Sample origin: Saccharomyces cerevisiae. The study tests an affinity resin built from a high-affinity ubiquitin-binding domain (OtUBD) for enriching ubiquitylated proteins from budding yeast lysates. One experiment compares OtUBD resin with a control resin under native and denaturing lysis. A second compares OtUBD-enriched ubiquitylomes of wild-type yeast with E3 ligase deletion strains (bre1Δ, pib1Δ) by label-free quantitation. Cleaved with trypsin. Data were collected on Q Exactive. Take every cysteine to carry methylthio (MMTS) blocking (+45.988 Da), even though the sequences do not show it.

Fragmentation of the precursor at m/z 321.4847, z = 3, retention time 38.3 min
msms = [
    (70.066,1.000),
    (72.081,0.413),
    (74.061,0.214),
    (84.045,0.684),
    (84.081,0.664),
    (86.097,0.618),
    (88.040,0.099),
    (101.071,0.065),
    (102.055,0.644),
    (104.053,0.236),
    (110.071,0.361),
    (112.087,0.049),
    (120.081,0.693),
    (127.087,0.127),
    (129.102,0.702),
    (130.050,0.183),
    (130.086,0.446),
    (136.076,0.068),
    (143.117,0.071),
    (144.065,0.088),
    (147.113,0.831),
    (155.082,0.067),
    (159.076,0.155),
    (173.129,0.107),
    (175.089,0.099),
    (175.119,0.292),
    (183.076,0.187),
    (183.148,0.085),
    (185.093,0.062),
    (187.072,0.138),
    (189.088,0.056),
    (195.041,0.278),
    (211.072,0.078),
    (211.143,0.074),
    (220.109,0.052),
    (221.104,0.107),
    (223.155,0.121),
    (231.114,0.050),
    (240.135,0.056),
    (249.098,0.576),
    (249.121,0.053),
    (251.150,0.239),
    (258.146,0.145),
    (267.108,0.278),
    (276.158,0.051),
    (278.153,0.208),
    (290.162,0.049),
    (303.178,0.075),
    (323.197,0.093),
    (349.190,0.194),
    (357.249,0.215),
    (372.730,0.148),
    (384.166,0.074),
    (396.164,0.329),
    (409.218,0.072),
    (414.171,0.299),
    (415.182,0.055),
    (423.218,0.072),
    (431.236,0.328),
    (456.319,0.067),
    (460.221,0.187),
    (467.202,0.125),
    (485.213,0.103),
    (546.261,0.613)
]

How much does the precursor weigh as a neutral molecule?
Neutral mass: 961.432 Da; formula: (m/z − 1.00728) × 3.

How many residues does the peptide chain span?
8 amino acid residues.

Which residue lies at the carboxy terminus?
Lysine [K].

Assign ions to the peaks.
147.113  y1 +K
74.061  y1++
278.153  y2 +M
349.190  y3 +A
267.108  b2 +EH
485.213  b4 +FA
129.102  y1-H2O
130.086  y1-NH3
460.221  y4-H2O
249.098  b2-H2O
396.164  b3-H2O
467.202  b4-H2O
102.055  a1
84.045  immonium E-H2O
84.081  immonium K-NH3
104.053  immonium M
110.071  immonium H
120.081  immonium F

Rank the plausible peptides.
EHFAEAMK, 0.99

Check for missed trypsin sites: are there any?
No site was missed.

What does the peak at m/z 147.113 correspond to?
m/z 147.113 is assigned as y1, that is, the last residue (K), charge 1+.

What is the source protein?
Cell division control protein 48 (CDC48, P25694), residues 756 to 763.